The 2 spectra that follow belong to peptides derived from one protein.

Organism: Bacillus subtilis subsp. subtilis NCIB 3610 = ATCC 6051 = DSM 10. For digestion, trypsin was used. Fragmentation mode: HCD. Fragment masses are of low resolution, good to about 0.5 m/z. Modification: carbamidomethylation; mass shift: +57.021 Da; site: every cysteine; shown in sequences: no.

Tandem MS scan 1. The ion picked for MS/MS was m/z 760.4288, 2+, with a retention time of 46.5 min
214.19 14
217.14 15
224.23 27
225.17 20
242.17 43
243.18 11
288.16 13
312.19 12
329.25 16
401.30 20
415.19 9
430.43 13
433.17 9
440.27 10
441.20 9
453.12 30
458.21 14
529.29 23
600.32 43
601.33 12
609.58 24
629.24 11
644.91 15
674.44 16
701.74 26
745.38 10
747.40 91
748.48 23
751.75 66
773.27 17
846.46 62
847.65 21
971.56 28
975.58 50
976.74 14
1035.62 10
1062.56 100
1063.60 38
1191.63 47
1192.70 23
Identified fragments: 1062.56 (y9) | 747.40 (y6) | 751.75 (precursor-H2O++) | 846.46 (y7) | 975.58 (y8) | 1191.63 (y10) | 242.17 (b2) | 600.32 (y5) | 1063.60 (y9 13C) | 224.23 (b2-H2O) | 748.48 (y6 13C) | 1192.70 (y10 13C) | 529.29 (y4) | 847.65 (y7 13C) | 401.30 (y3) | 773.27 (b7) | 674.44 (b6) | 329.25 (b3) | 214.19 (a2) | 976.74 (y8 13C) | 458.21 (b4) | 288.16 (y2) | 312.19 (b3-NH3) | 601.33 (y5 13C) | 440.27 (b4-H2O) | 745.38 (a7)
Proposed sequence: KLSESEVFAQLIR (confidence 0.99)

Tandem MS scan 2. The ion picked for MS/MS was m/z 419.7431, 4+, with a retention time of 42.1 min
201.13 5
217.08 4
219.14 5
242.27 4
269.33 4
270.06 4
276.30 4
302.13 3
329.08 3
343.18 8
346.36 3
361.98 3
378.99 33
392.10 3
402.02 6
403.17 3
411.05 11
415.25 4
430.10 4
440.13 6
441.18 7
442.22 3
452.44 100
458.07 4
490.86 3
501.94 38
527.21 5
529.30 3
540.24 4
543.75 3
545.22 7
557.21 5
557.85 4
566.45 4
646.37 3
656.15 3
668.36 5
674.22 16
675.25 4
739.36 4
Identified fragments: 452.44 (y7++) | 501.94 (y8++) | 378.99 (y6++) | 674.22 (b6) | 545.22 (b5) | 441.18 (b4-NH3) | 440.13 (b4-H2O) | 527.21 (b5-H2O) | 675.25 (b6 13C) | 458.07 (b4) | 329.08 (b3) | 442.22 (b4-NH3 13C)
Proposed sequence: KLSESEVFAQLIRR (confidence 0.99)

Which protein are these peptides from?
Major intracellular serine protease (isp, P11018).

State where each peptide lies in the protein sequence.
KLSESEVFAQLIR (270-282), KLSESEVFAQLIRR (270-283).

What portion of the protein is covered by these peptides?
Of 319 residues, they cover 14 (4%).